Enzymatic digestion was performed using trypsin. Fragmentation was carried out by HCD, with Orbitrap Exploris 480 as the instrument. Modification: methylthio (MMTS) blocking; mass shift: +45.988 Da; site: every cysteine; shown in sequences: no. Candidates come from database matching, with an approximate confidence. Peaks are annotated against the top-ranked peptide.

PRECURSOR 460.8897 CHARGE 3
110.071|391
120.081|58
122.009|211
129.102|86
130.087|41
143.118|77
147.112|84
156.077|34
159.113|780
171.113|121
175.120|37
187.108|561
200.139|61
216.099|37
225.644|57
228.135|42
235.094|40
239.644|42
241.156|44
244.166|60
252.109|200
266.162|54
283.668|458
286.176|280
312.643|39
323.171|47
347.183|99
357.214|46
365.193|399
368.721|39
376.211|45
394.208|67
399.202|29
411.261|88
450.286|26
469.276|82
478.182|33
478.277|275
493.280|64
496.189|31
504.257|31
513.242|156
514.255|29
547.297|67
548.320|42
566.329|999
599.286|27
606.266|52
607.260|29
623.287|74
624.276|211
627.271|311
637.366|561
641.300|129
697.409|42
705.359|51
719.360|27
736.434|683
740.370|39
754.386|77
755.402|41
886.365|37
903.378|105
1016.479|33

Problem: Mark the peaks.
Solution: 147.112 = y1 +K | 399.202 = y3 +DH | 513.242 = y4 +N | 641.300 = y5 +Q | 754.386 = y6 +L | 903.378 = y7 +C | 1016.479 = y8 +I | 252.109 = b2 +HN | 365.193 = b3 +I | 478.277 = b4 +I | 239.644 = b4^2+ | 627.271 = b5 +C | 740.370 = b6 +L | 129.102 = y1-H2O | 130.087 = y1-NH3 | 266.162 = y2-H2O | 623.287 = y5-H2O | 624.276 = y5-NH3 | 312.643 = y5-NH3^2+ | 886.365 = y7-NH3 | 347.183 = b3-H2O | 450.286 = a4 | 110.071 = H immonium

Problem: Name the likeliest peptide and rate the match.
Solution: HNIICLQNDHK
ID confidence: firm

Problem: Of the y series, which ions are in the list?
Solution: y1, y3, y4, y5, y6, y7 and y8.

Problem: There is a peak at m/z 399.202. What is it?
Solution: The peak at m/z 399.202 belongs to y3, i.e. the last 3 residues (DHK), charge 1+.

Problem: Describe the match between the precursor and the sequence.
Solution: The error is +2.5 ppm, given a calculated m/z of 460.8886.